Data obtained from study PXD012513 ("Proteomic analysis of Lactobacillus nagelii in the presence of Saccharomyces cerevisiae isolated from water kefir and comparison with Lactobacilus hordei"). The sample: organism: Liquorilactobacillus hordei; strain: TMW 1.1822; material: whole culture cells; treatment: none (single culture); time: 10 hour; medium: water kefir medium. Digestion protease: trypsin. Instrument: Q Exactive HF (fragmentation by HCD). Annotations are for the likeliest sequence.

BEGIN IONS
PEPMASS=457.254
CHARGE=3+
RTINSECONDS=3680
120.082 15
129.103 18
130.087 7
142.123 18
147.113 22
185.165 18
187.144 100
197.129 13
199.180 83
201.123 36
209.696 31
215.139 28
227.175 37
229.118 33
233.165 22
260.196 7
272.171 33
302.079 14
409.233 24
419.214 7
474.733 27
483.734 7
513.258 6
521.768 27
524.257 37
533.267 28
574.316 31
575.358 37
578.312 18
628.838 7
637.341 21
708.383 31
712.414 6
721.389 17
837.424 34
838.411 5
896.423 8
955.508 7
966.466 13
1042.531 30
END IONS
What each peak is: y(1) +K (147.113), y(2) +I (260.196), y(5) +PAF (575.358), y(6) +H (712.414), y(8) +NE (955.508), y(9) +S (1042.531), y(9)++ (521.768), y(10)++ +I (578.312), y(11)++ +T (628.838), b(2) +IT (215.139), y(1)-H2O (129.103), y(1)-NH3 (130.087), y(9)-NH3++ (513.258), b(2)-H2O (197.129), a(2) (187.144), Imm-F (120.082)
Candidates, best first:
* ITISNEHPAFIK (confidence 99%)
Mods: none | Elemental formula: C63H100N16O18 | Matched intensity: 36% | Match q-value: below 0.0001 | Measured neutral mass: 1368.740 Da | Order not shown by the fragments: N5-E6, P8-F10